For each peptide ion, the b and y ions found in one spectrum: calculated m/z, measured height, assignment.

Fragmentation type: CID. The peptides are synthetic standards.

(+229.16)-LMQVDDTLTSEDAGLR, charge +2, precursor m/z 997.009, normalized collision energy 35
343.254 19 b1+
345.224 1 y3+
416.262 73 y4+
474.295 25 b2+
531.289 17 y5+
602.353 46 b3+
660.331 4 y6+
701.422 18 b4+
747.363 12 y7+
816.449 78 b5+
848.411 18 y8+
931.476 100 b6+
961.495 11 y9+
1032.523 14 b7+
1062.543 95 y10+
1145.607 18 b8+
1177.570 77 y11+
1246.655 8 b9+
1292.596 34 y12+
1333.687 2 b10+
1391.665 27 y13+
1462.730 10 b11+
1519.724 13 y14+
1577.757 57 b12+
1648.794 4 b13+
1650.764 24 y15+
1705.815 2 b14+
1818.899 8 b15+

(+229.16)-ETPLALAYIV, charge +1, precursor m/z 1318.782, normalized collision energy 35
460.260 5 b2+
670.397 8 b4+
741.434 19 b5+
854.518 29 b6+
859.529 3 y8+
925.556 44 b7+
960.576 1 y9+
1088.619 71 b8+
1201.703 100 b9+

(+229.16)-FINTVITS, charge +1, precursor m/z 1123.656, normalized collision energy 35
377.239 5 b1+
490.323 9 b2+
604.366 13 b3+
634.341 1 y6+
705.413 32 b4+
804.482 82 b5+
917.566 100 b6+
1018.613 56 b7+

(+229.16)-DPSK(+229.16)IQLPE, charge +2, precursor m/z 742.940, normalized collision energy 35
245.113 4 y2+
345.197 16 b1+
358.197 1 y3+
443.774 4 b4++
486.256 3 y4+
500.316 8 b5++
564.345 63 b6++
599.340 1 y5+
620.887 100 b7++
669.413 4 b8++
886.540 2 b4+
999.624 3 b5+
1127.682 4 b6+
1140.683 16 y8+
1240.767 6 b7+

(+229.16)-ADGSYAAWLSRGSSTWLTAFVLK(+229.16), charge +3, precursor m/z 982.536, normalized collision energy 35
301.207 3 b1+
376.276 24 y1+
416.234 24 b2+
473.256 3 b3+
489.360 22 y2+
560.288 7 b4+
588.428 14 y3+
603.876 2 y8++
654.400 1 y9++
697.916 2 y10++
704.365 9 b11++
723.351 7 b5+
732.875 3 b12++
735.497 21 y4+
741.432 1 y11++
776.391 3 b13++
794.388 18 b6+
806.534 16 y5+
819.907 4 b14++
865.425 21 b7+
870.431 14 b15++
891.509 4 y14++
907.581 24 y6+
948.051 9 y15++
963.471 28 b16++
1020.013 20 b17++
1020.665 26 y7+
1041.091 12 y16++
1051.505 10 b8+
1070.537 27 b18++
1076.609 11 y17++
1106.055 37 b19++
1112.128 12 y18++
1164.589 9 b9+
1179.589 44 b20++
1193.660 5 y19++
1206.745 8 y8+
1229.124 43 b21++
1237.176 3 y20++
1251.621 4 b10+
1265.686 46 y21++
1285.666 22 b22++
1307.792 5 y9+
1323.200 18 y22++
1394.824 100 y10+
1407.722 3 b11+
1481.857 2 y11+
1538.878 8 y12+
1638.807 1 b14+

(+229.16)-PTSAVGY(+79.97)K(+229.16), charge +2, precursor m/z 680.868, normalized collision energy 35
327.223 1 b1+
376.276 35 y1+
388.201 2 y4++
428.271 24 b2+
515.303 43 b3+
517.760 4 y7++
586.340 100 b4+
619.305 30 y2+
676.327 14 y3+
685.408 16 b5+
742.430 15 b6+
775.395 66 y4+
846.432 45 y5+
933.464 35 y6+
985.459 23 b7+
1034.512 13 y7+